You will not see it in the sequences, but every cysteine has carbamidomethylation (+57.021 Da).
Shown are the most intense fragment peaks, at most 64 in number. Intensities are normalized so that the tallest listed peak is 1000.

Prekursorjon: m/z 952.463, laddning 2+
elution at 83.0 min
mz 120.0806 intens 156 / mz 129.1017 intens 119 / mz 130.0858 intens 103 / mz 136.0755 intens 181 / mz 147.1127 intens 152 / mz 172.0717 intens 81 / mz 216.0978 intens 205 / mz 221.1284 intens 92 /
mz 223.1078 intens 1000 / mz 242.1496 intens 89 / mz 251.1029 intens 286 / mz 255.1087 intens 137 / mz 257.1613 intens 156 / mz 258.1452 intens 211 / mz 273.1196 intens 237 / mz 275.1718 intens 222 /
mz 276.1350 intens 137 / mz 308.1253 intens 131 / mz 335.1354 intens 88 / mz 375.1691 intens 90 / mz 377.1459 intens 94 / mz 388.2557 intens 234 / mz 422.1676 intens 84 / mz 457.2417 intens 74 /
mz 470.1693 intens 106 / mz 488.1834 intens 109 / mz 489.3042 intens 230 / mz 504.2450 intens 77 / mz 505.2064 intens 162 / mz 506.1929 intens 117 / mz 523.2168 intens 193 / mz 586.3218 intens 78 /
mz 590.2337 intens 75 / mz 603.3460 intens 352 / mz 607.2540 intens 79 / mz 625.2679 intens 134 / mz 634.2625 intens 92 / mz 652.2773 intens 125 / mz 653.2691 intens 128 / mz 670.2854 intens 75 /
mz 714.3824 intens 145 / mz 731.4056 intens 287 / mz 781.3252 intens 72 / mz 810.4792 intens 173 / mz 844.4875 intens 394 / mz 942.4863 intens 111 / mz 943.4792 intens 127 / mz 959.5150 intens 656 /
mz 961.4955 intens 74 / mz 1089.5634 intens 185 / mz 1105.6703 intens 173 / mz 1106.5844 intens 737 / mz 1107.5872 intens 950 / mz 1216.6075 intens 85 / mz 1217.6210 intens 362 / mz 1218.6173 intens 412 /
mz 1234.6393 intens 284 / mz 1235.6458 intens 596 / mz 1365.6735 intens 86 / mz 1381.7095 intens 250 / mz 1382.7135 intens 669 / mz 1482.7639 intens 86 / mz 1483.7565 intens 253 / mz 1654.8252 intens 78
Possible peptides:
  SYGNTFQFDLQNTLQK - 0.99
Modifications: none
Elemental formula: C85H126N22O28
Monoisotopic mass: 1902.9112 Da
Bond coverage: 14 of 15
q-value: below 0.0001
Organism: Pisum sativum
Stretches of unproven order: S1-Y2
Labelled peaks:
mz 120.0806 intens 156 Imm-F / mz 129.1017 intens 119 y1-H2O / mz 130.0858 intens 103 y1-NH3 / mz 136.0755 intens 181 Imm-Y / mz 147.1127 intens 152 y1 / mz 172.0717 intens 81 int GN / mz 216.0978 intens 205 int NT / mz 221.1284 intens 92 unassigned /
mz 223.1078 intens 1000 a2 / mz 242.1496 intens 89 int LQ / mz 251.1029 intens 286 b2 / mz 255.1087 intens 137 int GNT-H2O / mz 257.1613 intens 156 y2-H2O / mz 258.1452 intens 211 y2-NH3 / mz 273.1196 intens 237 int GNT / mz 275.1718 intens 222 y2 /
mz 276.1350 intens 137 int FQ / mz 308.1253 intens 131 b3 / mz 335.1354 intens 88 int YGN / mz 375.1691 intens 90 unassigned / mz 377.1459 intens 94 unassigned / mz 388.2557 intens 234 y3 / mz 422.1676 intens 84 b4 / mz 457.2417 intens 74 int LQNT /
mz 470.1693 intens 106 unassigned / mz 488.1834 intens 109 unassigned / mz 489.3042 intens 230 y4 / mz 504.2450 intens 77 int QFDL / mz 505.2064 intens 162 b5-H2O / mz 506.1929 intens 117 b5-NH3 / mz 523.2168 intens 193 b5 / mz 586.3218 intens 78 y5-NH3 /
mz 590.2337 intens 75 unassigned / mz 603.3460 intens 352 y5 / mz 607.2540 intens 79 unassigned / mz 625.2679 intens 134 unassigned / mz 634.2625 intens 92 unassigned / mz 652.2773 intens 125 b6-H2O / mz 653.2691 intens 128 unassigned / mz 670.2854 intens 75 b6 /
mz 714.3824 intens 145 y6-NH3 / mz 731.4056 intens 287 y6 / mz 781.3252 intens 72 unassigned / mz 810.4792 intens 173 unassigned / mz 844.4875 intens 394 y7 / mz 942.4863 intens 111 y8-NH3 / mz 943.4792 intens 127 unassigned / mz 959.5150 intens 656 y8 /
mz 961.4955 intens 74 unassigned / mz 1089.5634 intens 185 y9-NH3 / mz 1105.6703 intens 173 unassigned / mz 1106.5844 intens 737 y9 / mz 1107.5872 intens 950 y9 iso1 / mz 1216.6075 intens 85 unassigned / mz 1217.6210 intens 362 y10-NH3 / mz 1218.6173 intens 412 y10-NH3 iso1 /
mz 1234.6393 intens 284 y10 / mz 1235.6458 intens 596 unassigned / mz 1365.6735 intens 86 unassigned / mz 1381.7095 intens 250 y11 / mz 1382.7135 intens 669 unassigned / mz 1482.7639 intens 86 y12 / mz 1483.7565 intens 253 unassigned / mz 1654.8252 intens 78 unassigned

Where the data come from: organism=Lathyrus oleraceus. Protein digestion was performed with trypsin. Data were collected on Orbitrap Eclipse.